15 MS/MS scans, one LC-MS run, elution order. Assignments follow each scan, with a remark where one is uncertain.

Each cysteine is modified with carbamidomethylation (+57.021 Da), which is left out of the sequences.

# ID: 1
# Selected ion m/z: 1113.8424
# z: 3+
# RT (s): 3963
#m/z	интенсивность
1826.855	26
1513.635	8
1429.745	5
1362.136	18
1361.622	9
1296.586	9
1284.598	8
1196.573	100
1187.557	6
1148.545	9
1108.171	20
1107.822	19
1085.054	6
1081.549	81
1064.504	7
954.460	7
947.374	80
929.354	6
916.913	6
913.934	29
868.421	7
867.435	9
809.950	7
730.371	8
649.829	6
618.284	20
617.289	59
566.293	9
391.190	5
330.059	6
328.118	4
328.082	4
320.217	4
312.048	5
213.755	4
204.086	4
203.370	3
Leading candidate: KCEAEEAEPPAATQPQTSETQTSHLPESER via the M+1 peak (prob. 75%); KCEAEEAEPPAATQ[+0.9840]PQTSETQTSHLPESER (prob. 10%)
Source protein: Apoptotic chromatin condensation inducer in the nucleus (ACIN1, Q9UKV3) | Residues: 732-761
Identified fragments for the leading candidate: 1196.573 [y22^2], 947.374 [b8], 617.289 [y5], 913.934 [y16^2], 1826.855 [y16], 1107.822 [precursor-17^3], 1362.136 [b25^2 M+1], 867.435 [y7], 1361.622 [b25^2], 566.293 [PPAATQ internal], 1296.586 [b24-17^2], 730.371 [y6], 1284.598 [y11], 954.460 [y8], 1187.557 [y22-18^2], 929.354 [b8-18], 391.190 [y3]

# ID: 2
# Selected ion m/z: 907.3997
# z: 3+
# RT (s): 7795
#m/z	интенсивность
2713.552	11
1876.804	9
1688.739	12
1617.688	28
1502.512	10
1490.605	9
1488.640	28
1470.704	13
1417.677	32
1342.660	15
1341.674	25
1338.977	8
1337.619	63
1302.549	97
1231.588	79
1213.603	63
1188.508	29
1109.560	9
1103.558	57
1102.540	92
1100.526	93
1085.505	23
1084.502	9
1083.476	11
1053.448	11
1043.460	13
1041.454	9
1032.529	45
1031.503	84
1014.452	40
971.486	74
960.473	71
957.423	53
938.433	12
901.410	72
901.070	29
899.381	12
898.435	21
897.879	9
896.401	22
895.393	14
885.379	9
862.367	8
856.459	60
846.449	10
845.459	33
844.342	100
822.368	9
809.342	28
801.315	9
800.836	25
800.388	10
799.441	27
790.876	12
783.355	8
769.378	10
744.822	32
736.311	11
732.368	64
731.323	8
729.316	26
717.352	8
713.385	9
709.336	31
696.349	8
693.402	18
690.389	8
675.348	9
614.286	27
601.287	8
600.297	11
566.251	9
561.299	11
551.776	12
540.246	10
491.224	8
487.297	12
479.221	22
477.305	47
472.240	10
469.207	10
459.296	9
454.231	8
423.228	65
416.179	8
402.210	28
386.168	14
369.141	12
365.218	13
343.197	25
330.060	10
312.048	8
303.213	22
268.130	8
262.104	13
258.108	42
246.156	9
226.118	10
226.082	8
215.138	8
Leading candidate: RSASPDDDLGSSNWEAADLGNEERK via the M+1 peak (prob. 90%)
Calculated mass: 2718.2117 Da | Bond coverage: 17 of 24 | Source protein: Small acidic protein (SMAP, O00193) | Residues: 14-38
Identified fragments: 844.342 [b8], 1302.549 [b13], 1102.540 [y10], 1031.503 [y9], 1231.588 [y11], 901.410 [precursor-17^3], 960.473 [y8], 423.228 [y7^2], 732.368 [y6], 1213.603 [y11-18], 957.423 [b9], 258.108 [AAD internal], 1014.452 [b10], 845.459 [y7], 744.822 [b14^2], 1417.677 [y12], 709.336 [y12^2], 1188.508 [b12], 901.070 [precursor-18^3], 809.342 [b15^2], 1488.640 [b14], 1617.688 [b15], 402.210 [b4], 614.286 [b6], 729.316 [b7], 800.836 [b15-17^2], 1085.505 [y10-17], 303.213 [y2], 479.221 [b9^2], 938.433 [y17^2], 1688.739 [b16], 551.776 [y10^2], 736.311 [b14-17^2], 1083.476 [b11-18], 561.299 [y4], 675.348 [y5]

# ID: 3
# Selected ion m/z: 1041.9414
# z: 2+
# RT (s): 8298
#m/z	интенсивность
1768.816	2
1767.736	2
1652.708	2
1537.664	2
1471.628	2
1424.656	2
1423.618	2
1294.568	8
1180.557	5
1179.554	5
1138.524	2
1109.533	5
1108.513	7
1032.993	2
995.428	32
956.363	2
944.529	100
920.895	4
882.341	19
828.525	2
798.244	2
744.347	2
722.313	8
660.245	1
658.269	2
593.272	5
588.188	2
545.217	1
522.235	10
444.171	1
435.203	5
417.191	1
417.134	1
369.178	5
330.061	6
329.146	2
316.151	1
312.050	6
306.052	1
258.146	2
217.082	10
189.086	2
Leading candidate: SEVNDDQDAILCEASCQK via the M+1 peak (prob. 85%)
Calculated mass: 2080.8677 Da | Bond coverage: 14 of 17 | Source protein: Pygopus homolog 2 (PYGO2, Q9BRQ0) | Residues: 335-352
Identified fragments: 995.428 [y8], 882.341 [y7], 522.235 [y4], 217.082 [b2], 722.313 [y6], 1294.568 [y11], 1108.513 [y9], 1180.557 [y10 M+1], 593.272 [y5], 1179.554 [y10], 435.203 [y3], 1537.664 [y13], 956.363 [b9-18], 1652.708 [y14], 329.146 [VND internal], 189.086 [a2], 258.146 [y2-17], 660.245 [b6], 316.151 [b3], 444.171 [VNDD internal], 545.217 [b5], 417.191 [y3-18]

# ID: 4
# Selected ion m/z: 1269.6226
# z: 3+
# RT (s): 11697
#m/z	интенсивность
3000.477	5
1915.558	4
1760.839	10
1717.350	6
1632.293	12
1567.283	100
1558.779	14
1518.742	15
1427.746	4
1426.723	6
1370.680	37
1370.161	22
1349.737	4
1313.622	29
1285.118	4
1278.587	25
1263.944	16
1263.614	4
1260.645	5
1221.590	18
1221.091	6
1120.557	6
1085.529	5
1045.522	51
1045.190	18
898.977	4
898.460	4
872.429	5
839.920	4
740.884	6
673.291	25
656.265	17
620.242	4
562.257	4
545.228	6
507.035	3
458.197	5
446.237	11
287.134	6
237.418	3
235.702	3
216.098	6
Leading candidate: SQASGNQPPSILGQGGSAQNMGPRPGAPSQGLFGQPSSR via the M+1 peak (prob. 85%)
Calculated mass: 3804.8350 Da | Bond coverage: 14 of 38 | Source protein: Nuclear receptor coactivator 5 (NCOA5, Q9HCD5) | Residues: 477-515
Identified fragments: 1567.283 [y32^2], 1370.680 [y14-18], 1313.622 [y27^2], 673.291 [b7], 1370.161 [y28^2], 1221.590 [y25^2 M+1], 656.265 [b7-17], 1263.944 [precursor-17^3 M+1], 1518.742 [y31^2], 1558.779 [y32-17^2], 446.237 [y4], 287.134 [b3], 1221.091 [y25^2], 1426.723 [y29^2], 1120.557 [y22^2], 216.098 [b2], 545.228 [b6], 1260.645 [y12], 1263.614 [precursor-17^3], 898.460 [y18^2], 1285.118 [y26^2]

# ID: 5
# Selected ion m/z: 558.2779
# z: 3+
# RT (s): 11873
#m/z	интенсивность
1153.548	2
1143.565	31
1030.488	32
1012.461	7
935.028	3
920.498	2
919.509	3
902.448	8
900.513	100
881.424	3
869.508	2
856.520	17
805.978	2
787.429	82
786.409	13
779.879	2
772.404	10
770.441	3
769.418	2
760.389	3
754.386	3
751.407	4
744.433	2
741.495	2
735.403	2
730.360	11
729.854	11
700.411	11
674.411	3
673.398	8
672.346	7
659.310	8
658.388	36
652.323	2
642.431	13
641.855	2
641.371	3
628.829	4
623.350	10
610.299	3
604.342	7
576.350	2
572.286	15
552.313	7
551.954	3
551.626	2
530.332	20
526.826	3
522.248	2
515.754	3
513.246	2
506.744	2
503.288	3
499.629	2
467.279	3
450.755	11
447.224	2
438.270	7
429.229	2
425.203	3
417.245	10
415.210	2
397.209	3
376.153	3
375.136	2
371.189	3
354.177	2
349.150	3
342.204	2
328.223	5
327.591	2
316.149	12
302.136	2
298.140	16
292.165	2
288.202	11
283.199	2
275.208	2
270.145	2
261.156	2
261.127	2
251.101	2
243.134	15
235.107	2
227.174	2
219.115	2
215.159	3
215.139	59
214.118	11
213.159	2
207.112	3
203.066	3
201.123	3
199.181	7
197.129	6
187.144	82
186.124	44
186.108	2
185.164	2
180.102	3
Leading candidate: NVDSILEDYANYKK via the M+1 peak (prob. 85%)
Calculated mass: 1670.8152 Da | Bond coverage: 10 of 13 | Source protein: Mortality factor 4-like protein 1 (MORF4L1, Q9UBU8) | Residues: 228-241
Identified fragments: 186.124 [a2], 1030.488 [y8], 1143.565 [y9], 298.140 [DSI-18 internal], 572.286 [y9^2], 786.409 [y6], 316.149 [DSI internal], 730.360 [y12^2 M+1], 729.854 [y12^2], 214.118 [b2], 623.350 [y5], 552.313 [y4], 672.346 [y11^2], 1012.461 [y8-18], 438.270 [y3], 628.829 [y10^2], 349.150 [YAN internal], 275.208 [y2], 302.136 [VDS internal], 506.744 [y8-18^2]

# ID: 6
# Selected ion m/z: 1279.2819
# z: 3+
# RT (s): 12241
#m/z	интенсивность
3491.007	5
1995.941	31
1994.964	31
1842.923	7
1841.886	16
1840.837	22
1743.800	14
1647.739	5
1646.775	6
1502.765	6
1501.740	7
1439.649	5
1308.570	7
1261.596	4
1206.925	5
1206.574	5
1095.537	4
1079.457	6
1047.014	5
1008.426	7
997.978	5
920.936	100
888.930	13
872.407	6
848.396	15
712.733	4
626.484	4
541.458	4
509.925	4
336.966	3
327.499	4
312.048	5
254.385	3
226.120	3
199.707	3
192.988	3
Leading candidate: AFPQLGGRPGPEGEGSLESQPPPLQTQACPESSCLR via the M+1 peak (prob. 50%)
Identified fragments: 920.936 [y16^2], 1994.964 [b20], 1840.837 [y16], 848.396 [y7], 1743.800 [y15], 1308.570 [y11], 1008.426 [y8], 872.407 [y15^2], 1079.457 [y9], 1646.775 [y14], 997.978 [b20^2], 226.120 [PQ internal]

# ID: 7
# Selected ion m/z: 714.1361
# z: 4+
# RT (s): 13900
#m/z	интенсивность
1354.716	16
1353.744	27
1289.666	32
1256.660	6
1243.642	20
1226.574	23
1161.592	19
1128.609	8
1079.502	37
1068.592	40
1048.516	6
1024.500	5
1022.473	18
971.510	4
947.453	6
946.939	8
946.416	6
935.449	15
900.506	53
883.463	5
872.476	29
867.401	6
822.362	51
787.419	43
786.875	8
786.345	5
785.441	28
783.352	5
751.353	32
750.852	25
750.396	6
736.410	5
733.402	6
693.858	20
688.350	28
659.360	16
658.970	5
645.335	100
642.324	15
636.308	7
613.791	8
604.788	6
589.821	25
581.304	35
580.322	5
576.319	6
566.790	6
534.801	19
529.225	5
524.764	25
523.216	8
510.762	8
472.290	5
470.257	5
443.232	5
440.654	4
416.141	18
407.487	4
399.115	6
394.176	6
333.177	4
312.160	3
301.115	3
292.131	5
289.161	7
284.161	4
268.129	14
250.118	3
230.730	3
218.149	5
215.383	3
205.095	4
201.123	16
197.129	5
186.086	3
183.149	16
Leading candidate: TGHILHPEYLQPLPSTPVSPIELDAK via the M+1 peak (prob. 90%)
Calculated mass: 2851.5120 Da | Bond coverage: 13 of 25 | Source protein: Zinc finger protein 503 (ZNF503, Q96F45) | Residues: 84-109
Identified fragments: 645.335 [b11^2], 1068.592 [y10], 581.304 [b10^2], 1289.666 [b11], 872.476 [y8], 785.441 [y7], 1353.744 [y13], 524.764 [b9^2], 693.858 [b12^2], 1161.592 [b10], 534.801 [y10^2], 659.360 [b6], 201.123 [y2-17], 576.319 [y11-18^2], 1048.516 [b9], 750.396 [b13^2], 1256.660 [y12], 218.149 [y2], 443.232 [b8^2], 197.129 [PV internal], 333.177 [y3], 284.161 [PVS internal]

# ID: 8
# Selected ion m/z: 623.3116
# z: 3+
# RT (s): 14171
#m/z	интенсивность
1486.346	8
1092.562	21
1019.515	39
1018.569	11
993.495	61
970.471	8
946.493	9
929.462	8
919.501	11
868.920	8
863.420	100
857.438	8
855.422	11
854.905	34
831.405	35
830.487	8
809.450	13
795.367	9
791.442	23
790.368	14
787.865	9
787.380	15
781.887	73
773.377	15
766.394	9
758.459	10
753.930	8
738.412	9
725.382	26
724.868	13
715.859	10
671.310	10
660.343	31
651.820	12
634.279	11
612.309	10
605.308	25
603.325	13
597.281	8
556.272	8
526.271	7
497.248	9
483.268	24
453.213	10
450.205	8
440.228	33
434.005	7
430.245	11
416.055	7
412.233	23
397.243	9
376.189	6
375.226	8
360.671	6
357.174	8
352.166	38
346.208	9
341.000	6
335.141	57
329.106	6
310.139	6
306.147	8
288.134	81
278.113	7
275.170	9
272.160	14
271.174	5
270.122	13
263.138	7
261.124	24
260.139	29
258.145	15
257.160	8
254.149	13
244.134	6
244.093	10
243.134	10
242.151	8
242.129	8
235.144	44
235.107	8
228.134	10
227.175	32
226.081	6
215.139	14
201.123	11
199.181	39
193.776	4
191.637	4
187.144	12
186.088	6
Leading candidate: [+43.0058]-VYNENLVHMIEHAQK (prob. 99%)
Calculated mass: 1866.9047 Da | Bond coverage: 12 of 14 | Source protein: Pre-mRNA-splicing factor SPF27 (BCAS2, O75934) | Residues: 137-151
Identified fragments: 863.420 [y14^2], 288.134 [b2-18], 781.887 [y13^2], 993.495 [y8], 854.905 [y14-17^2], 660.343 [y11^2], 725.382 [y6], 483.268 [y4], 1092.562 [y9], 773.377 [y13-17^2], 258.145 [y2-17], 724.868 [y12^2], 603.325 [y10^2], 612.309 [y5], 715.859 [y12-18^2], 497.248 [y8^2], 346.208 [y3], 275.170 [y2], 257.160 [y2-18], 306.147 [b2], 357.174 [ENL internal]

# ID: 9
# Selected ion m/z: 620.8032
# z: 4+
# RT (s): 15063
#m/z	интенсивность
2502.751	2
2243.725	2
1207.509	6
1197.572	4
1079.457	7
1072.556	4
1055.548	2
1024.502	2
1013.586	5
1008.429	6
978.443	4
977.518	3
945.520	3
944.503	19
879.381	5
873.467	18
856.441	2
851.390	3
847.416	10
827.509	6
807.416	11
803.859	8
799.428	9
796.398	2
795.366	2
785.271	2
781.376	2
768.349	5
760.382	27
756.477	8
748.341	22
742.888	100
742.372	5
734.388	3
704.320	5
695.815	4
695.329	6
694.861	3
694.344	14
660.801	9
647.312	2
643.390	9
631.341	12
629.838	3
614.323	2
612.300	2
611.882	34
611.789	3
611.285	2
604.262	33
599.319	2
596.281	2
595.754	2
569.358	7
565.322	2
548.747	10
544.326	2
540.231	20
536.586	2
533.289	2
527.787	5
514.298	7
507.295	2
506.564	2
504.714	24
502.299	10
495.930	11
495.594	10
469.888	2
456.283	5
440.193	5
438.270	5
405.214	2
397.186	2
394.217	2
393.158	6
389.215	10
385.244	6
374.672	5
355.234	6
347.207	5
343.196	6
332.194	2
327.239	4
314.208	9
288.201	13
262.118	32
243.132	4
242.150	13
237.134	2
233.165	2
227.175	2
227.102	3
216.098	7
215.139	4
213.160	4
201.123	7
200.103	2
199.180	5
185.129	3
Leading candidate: VHSHSAEMEAQLSQALEELGGQK via the M+1 peak (prob. 90%)
Calculated mass: 2478.1809 Da | Bond coverage: 15 of 22 | Source protein: Mitotic spindle assembly checkpoint protein MAD1 (MAD1L1, Q9Y6D9) | Residues: 445-467
Identified fragments: 604.262 [b11^2], 760.382 [y7], 504.714 [b9^2], 748.341 [b7], 540.231 [b10^2], 944.503 [y9], 873.467 [y8], 631.341 [y6], 502.299 [y5], 389.215 [y4], 660.801 [b12^2], 803.859 [b15^2], 1079.457 [b10], 1008.429 [b9], 1207.509 [b11], 879.381 [b8], 374.672 [b7^2], 440.193 [b8^2], 704.320 [b13^2], 742.372 [y7-18], 527.787 [y10-18^2], 768.349 [b14^2], 1072.556 [y10], 695.815 [b13-17^2], 237.134 [b2], 332.194 [y3], 595.754 [b11-17^2], 1055.548 [y10-17], 469.888 [b13^3], 856.441 [y8-17]

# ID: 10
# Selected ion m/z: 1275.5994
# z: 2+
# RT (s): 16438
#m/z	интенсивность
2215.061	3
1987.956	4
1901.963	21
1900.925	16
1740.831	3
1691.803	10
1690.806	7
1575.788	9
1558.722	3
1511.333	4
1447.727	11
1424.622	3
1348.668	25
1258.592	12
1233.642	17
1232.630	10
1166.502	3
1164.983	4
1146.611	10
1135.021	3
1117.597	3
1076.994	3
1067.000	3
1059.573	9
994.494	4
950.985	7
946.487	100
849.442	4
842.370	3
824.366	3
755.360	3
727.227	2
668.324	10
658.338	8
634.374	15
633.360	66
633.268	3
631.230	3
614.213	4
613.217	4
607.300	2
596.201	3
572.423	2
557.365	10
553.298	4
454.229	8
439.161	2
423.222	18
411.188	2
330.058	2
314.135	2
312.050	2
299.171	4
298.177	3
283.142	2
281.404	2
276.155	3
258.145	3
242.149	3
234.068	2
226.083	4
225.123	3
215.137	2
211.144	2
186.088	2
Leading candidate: ENSSGSSPLDQVDSSLPSEPIFEK via the M+1 peak (prob. 90%)
Calculated mass: 2548.1817 Da | Bond coverage: 14 of 23 | Source protein: E3 ubiquitin-protein ligase Praja-2 (PJA2, O43164) | Residues: 74-97
Identified fragments: 946.487 [y8], 633.360 [y5], 1348.668 [y12], 423.222 [y3], 1233.642 [y11], 1900.925 [y17], 1447.727 [y13], 668.324 [PLDQVD internal], 1146.611 [y10], 1691.803 [y15 M+1], 1059.573 [y9], 1575.788 [y14], 454.229 [PLDQ internal], 950.985 [y17^2], 1690.806 [y15], 553.298 [PLDQV internal], 1987.956 [y18], 994.494 [y18^2], 226.083 [b2-18], 849.442 [y7], 276.155 [y2], 631.230 [b7-18], 258.145 [y2-18], 298.177 [SPL internal], 211.144 [PL internal], 411.188 [PSEP internal], 314.135 [PSE internal]

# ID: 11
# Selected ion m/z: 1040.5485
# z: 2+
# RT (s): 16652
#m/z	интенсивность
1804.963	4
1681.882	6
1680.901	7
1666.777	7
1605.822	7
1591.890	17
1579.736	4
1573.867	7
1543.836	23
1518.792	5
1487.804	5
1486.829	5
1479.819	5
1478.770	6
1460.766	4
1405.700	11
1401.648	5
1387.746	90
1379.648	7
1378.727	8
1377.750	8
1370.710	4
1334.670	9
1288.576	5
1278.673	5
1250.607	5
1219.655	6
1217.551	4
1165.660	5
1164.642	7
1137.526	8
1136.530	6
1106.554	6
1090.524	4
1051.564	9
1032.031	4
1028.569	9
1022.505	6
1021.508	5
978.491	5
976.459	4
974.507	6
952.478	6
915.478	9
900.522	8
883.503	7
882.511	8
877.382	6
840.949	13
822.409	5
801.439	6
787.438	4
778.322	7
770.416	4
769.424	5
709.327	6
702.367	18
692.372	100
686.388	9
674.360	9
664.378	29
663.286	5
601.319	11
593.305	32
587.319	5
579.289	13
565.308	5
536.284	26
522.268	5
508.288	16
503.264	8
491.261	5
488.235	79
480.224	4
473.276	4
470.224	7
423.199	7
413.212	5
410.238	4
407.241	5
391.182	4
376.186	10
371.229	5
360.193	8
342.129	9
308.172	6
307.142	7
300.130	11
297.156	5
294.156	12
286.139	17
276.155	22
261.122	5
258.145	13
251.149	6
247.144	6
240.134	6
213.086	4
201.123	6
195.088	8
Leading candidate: GIDIHGVPYVINVTLPDEK via the M+1 peak (prob. 90%)
Calculated mass: 2078.1048 Da | Bond coverage: 13 of 18 | Source protein: ATP-dependent RNA helicase DDX1 (DDX1, Q92499) | Residues: 578-596
Identified fragments: 692.372 [b7], 1387.746 [y12], 488.235 [y4], 593.305 [b6], 664.378 [a7], 536.284 [b5], 1543.836 [y14], 276.155 [y2], 702.367 [y6], 286.139 [b3], 1591.890 [b15], 508.288 [a5], 840.949 [y15^2], 258.145 [a3], 294.156 [HGV internal], 601.319 [y5], 1051.564 [b10], 686.388 [PYVINV internal], 915.478 [y8], 342.129 [PDE internal], 1028.569 [y9], 674.360 [b7-18], 195.088 [HG internal], 360.193 [VPY internal], 1377.750 [b13], 1164.642 [b11], 1573.867 [b15-18], 470.224 [y4-18], 423.199 [DIHG internal], 1680.901 [y15], 308.172 [IHG internal], 201.123 [VT internal], 801.439 [y7], 251.149 [IH internal], 1278.673 [b12], 587.319 [PYVIN internal], 407.241 [IHGV internal], 565.308 [a6], 261.122 [PY internal], 787.438 [b15-18^2], 473.276 [PYVI internal], 391.182 [y3], 1370.710 [y12-17], 213.086 [PD internal]

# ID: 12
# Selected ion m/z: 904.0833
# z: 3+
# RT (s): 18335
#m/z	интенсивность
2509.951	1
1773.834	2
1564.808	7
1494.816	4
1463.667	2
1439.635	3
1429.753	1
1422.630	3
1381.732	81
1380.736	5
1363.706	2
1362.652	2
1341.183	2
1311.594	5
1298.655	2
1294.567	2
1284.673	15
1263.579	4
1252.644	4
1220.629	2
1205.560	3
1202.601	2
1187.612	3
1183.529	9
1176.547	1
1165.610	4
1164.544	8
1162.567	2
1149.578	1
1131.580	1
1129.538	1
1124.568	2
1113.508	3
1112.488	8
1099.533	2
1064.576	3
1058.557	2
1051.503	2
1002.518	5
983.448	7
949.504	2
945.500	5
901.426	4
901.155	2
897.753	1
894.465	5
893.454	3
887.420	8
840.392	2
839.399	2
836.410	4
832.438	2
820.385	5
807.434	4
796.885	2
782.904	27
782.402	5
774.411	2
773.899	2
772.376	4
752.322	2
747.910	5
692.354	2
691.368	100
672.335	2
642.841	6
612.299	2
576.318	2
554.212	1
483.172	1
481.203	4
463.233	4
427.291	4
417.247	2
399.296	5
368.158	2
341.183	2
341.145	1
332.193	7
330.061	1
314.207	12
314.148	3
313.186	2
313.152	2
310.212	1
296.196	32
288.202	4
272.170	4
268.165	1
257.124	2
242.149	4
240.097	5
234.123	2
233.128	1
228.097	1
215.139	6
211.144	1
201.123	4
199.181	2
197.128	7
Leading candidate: EQTTGLAAELQQ[+0.9840]QQAEYEDLMGQK (prob. 40%); EQTTGLAAELQQQQAEYEDLMGQK via the M+1 peak (prob. 25%); EQTTGLAAELQ[+0.9840]QQQAEYEDLMGQK (prob. 15%); EQTTGLAAELQQQ[+0.9840]QAEYEDLMGQK (prob. 5%)
Source protein: GRIP1-associated protein 1 (GRIPAP1, Q4V328) | Residues: 361-384
Identified fragments for the leading candidate: 1183.529 [y10], 1112.488 [y9], 983.448 [y8], 332.193 [y3], 820.385 [y7], 240.097 [b2-18], 1311.594 [y11], 901.426 [b9], 772.376 [b8], 463.233 [y4], 1422.630 [y12-17], 1439.635 [y12], 612.299 [b6-18], 576.318 [y5], 1294.567 [y11-17], 1124.568 [b11-18], 341.145 [b3-18], 1176.547 [y21^2]

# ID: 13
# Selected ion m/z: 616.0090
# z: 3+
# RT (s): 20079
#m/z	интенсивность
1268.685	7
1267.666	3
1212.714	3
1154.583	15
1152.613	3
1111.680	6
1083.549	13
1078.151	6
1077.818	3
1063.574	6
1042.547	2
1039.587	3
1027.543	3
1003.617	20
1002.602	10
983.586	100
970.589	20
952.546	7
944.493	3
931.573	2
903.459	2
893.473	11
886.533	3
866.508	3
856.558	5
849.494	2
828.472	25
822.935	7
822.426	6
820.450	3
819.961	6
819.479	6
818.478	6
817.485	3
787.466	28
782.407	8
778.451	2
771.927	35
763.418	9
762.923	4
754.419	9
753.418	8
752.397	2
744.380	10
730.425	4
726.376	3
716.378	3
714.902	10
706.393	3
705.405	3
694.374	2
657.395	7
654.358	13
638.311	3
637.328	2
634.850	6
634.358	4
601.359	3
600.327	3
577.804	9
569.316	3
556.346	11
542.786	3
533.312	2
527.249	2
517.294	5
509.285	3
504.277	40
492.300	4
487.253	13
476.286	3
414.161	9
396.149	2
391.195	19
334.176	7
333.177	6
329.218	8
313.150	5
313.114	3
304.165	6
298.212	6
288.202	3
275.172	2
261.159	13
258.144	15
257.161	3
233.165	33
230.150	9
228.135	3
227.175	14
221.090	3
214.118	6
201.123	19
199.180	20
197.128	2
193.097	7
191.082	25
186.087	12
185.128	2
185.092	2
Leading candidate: [+43.0058]-FLNDTTKPVGLLLSER (prob. 99%)
Calculated mass: 1844.9996 Da | Bond coverage: 11 of 15 | Source protein: BRCA2 and CDKN1A-interacting protein (BCCIP, Q9P287) | Residues: 168-183
Identified fragments: 983.586 [y9], 504.277 [y4], 771.927 [b14^2], 787.466 [y7], 191.082 [b1], 828.472 [y15^2], 199.180 [LL-28 internal], 201.123 [LS internal], 391.195 [y3], 227.175 [LL internal], 487.253 [y4-17], 556.346 [y10^2], 714.902 [y13^2], 230.150 [TK internal], 763.418 [b14-17^2], 657.395 [y12^2], 1111.680 [y10], 304.165 [b2], 819.961 [y15-17^2], 492.300 [y9^2], 762.923 [b14-18^2], 706.393 [y13-17^2], 886.533 [y8], 600.327 [y5-17], 228.135 [LN internal], 197.128 [PV internal]

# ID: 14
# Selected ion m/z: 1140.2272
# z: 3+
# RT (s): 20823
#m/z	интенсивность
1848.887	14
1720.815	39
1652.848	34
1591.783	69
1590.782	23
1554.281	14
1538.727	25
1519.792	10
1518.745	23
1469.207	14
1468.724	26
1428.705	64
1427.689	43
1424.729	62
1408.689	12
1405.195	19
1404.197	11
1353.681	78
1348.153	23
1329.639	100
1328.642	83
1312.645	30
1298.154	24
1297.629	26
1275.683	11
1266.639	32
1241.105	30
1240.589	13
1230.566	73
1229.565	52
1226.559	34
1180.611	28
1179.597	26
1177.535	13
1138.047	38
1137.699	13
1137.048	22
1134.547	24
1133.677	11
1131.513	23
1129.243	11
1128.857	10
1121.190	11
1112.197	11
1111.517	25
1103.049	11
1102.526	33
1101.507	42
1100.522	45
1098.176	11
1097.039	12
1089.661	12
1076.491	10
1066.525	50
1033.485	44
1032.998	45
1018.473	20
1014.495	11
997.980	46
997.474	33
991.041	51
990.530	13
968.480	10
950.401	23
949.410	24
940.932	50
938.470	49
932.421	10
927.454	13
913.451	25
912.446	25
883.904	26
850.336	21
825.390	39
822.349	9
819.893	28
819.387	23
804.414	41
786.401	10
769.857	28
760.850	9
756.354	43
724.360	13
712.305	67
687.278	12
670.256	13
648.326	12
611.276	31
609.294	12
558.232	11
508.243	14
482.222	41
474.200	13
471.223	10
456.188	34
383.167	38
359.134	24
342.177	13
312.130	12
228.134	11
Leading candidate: SSHAVELACRDPSQVEN[+0.9840]LASSLQLITECFR (prob. 55%); SSHAVELACRDPSQVENLASSLQLITECFR via the M+1 peak (prob. 45%)
Source protein: Ataxin-10 (ATXN10, Q9UBB4) | Residues: 57-86
Identified fragments for the leading candidate: 1353.681 [y11], 712.305 [y5], 1424.729 [y12], 1066.525 [y8], 938.470 [y7], 997.980 [b18^2], 1033.485 [b19^2], 482.222 [y3], 825.390 [y6], 383.167 [b4], 1226.559 [b11], 1652.848 [y14], 1266.639 [y10], 611.276 [b6], 1312.645 [y22^2], 1241.105 [b23^2], 769.857 [b14^2], 819.893 [b15^2 M+1], 883.904 [b16^2], 1297.629 [b24^2], 1179.597 [y9], 1538.727 [b14], 1111.517 [b10], 1134.547 [precursor-17^3], 1348.153 [y23^2], 1518.745 [y26^2], 819.387 [b15^2], 1554.281 [y27^2], 1469.207 [b27^2], 724.360 [b7], 474.200 [ELAC internal], 1097.039 [y19^2], 312.130 [b3], 1519.792 [y13-18], 932.421 [b17-18^2], 760.850 [b14-18^2]

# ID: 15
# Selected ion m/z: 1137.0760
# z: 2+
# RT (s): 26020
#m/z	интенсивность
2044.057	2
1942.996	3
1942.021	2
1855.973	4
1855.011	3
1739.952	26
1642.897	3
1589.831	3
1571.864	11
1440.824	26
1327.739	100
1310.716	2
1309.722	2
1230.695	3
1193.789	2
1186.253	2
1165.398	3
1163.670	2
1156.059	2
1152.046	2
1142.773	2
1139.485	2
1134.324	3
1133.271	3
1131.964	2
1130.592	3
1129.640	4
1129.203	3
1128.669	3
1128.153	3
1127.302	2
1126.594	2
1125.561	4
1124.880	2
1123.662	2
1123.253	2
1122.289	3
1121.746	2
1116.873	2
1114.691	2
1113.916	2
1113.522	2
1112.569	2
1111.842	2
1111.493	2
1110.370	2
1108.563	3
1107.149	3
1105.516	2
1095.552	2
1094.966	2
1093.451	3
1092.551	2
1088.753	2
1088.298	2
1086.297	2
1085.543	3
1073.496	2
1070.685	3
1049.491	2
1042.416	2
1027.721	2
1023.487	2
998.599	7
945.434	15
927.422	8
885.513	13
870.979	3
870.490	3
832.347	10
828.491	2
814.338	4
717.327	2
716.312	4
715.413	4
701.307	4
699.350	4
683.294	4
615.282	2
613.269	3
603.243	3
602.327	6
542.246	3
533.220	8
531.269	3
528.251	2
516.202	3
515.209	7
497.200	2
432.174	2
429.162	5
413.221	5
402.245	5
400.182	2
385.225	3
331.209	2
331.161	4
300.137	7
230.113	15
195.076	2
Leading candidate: TQTSDPAMLPTMIGLLAEAGVR via the M+1 peak (prob. 90%)
Calculated mass: 2271.1603 Da | Bond coverage: 16 of 21 | Source protein: D-3-phosphoglycerate dehydrogenase (PHGDH, O43175) | Residues: 470-491
Identified fragments: 1327.739 [y13], 1440.824 [y14], 1739.952 [y17], 230.113 [b2], 945.434 [b9], 885.513 [y9], 1571.864 [y15], 832.347 [b8], 533.220 [b5], 927.422 [b9-18], 300.137 [PAM internal], 998.599 [y10], 515.209 [b5-18], 602.327 [y6], 413.221 [PAML internal], 402.245 [y4], 1129.640 [y11], 814.338 [b8-18], 331.161 [b3], 701.307 [b7], 715.413 [y7], 683.294 [b7-18], 1642.897 [y16], 1230.695 [y12], 400.182 [b4-18], 1942.021 [y19], 1310.716 [y13-17], 828.491 [y8], 1309.722 [y13-18], 331.209 [y3], 432.174 [QTSD internal]

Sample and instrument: The material is from Homo sapiens. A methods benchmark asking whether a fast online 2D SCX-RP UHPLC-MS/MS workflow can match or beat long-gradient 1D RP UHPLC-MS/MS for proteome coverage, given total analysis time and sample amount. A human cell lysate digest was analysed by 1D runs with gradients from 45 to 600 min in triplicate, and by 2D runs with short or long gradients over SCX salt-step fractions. The sample: material: cell lysate tryptic digest; method: 1D RP UHPLC-MS/MS, 480 min gradient. Proteolytic enzyme: trypsin. Fragmentation: HCD.